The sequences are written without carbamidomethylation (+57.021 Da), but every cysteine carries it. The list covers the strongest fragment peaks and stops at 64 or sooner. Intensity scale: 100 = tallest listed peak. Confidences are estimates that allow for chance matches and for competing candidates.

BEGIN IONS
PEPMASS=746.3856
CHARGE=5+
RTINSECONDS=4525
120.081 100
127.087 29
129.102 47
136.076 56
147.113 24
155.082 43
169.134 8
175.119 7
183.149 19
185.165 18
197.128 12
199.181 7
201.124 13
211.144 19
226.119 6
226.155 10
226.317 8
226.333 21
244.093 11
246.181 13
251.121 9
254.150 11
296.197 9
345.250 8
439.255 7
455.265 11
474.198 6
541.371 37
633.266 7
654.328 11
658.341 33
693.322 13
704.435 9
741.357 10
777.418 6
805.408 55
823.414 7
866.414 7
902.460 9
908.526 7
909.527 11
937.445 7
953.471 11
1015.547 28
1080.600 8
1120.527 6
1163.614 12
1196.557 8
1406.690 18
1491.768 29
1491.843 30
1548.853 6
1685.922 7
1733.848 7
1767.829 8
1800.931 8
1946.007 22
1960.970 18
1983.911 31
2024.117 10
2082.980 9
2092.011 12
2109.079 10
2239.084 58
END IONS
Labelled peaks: 147.113 y1, 246.181 y2, 345.250 y3, 541.371 y5, 704.435 y6, 1080.600 y10, 1946.007 y17, 2109.079 y18, 658.341 b6, 805.408 b7, 902.460 b8, 1015.547 b9, 129.102 y1-H2O, 777.418 a7, 169.134 internal PV-CO, 183.149 internal PL-CO, 197.128 internal PV, 201.124 internal LS, 211.144 internal PL, 244.093 internal DQ, 296.197 internal PVV, 439.255 internal PLID, 120.081 imm F, 136.076 imm Y
Hits:
#1 KLGTEEFPLIDQTFYPNHKEM(+15.99)LSSTTYPVVVK 0.90
Calculated mass: 3726.8855 Da | Bonds covered: 12 of 31 | Protein match: Synapsin-1 (Syn1, P09951) | Measured neutral mass: 3726.892 Da

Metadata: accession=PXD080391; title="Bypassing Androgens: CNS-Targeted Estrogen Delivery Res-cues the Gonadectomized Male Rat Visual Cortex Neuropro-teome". The sample was obtained from Rattus norvegicus. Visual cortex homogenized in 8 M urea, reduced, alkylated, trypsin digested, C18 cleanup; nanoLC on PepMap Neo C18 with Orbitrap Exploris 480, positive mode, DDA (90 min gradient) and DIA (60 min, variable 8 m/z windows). Protein digestion was performed with trypsin. The instrument used was Orbitrap Exploris 480.